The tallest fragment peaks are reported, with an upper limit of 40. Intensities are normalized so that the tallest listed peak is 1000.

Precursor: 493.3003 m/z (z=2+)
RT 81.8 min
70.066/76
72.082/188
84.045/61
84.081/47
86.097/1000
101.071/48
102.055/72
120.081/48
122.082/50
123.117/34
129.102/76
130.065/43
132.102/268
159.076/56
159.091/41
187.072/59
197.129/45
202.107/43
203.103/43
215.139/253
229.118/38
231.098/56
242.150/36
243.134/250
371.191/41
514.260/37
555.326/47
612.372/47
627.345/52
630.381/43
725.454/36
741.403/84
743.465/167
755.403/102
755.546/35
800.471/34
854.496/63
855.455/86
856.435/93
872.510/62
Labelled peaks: 132.102 y1 +L, 630.381 y5, 743.465 y6 +I, 872.510 y7 +E, 243.134 b2 +LE, 612.372 b5 +IQK, 854.496 b7 +EL, 725.454 y6-H2O, 215.139 a2, 242.150 IQ internal, 371.191 EIQ internal, 84.045 imm(E-H2O), 84.081 imm(K-NH3), 86.097 imm(L/I), 101.071 imm(Q), 102.055 imm(E)
Leading candidate: LEIQKELL
Confidence in the match: 0.50
Other possibilities: LELKLQEL (0.40)

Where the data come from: Derived from Homo sapiens. Experimental condition: strain: HMy2.C1R transfected with HLA-B*40:02; material: B lymphoblastoid cells; extract: HLA class I-bound peptides (W6/32 immunoaffinity, acid elution). The peptides were not produced by a protease digestion step. Fragment spectra were generated by HCD and measured on Q Exactive.